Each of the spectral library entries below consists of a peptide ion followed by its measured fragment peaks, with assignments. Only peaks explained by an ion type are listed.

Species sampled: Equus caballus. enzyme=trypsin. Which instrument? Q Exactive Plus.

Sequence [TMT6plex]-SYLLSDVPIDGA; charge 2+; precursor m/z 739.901
1007.560: 20 "b7+" | 979.562: 5 "a7+" | 908.492: 100 "b6+" | 890.473: 6 "b6-H2O+" | 775.445: 5 "b5-H2O+" |
706.434: 20 "b4+" | 593.348: 38 "b3+" | 565.352: 4 "a3+" | 480.263: 17 "b2+" | 472.238: 26 "y5+" |
454.224: 5 "y5-H2O+" | 383.190: 7 "int. PIDG" | 326.171: 32 "int. PID" | 317.201: 16 "b1+" | 244.091: 7 "y3-H2O+" |
230.170: 62 "whole tag" | 147.076: 7 "y2+" | 136.076: 23 "imm Y"
Confidence in the match: 99%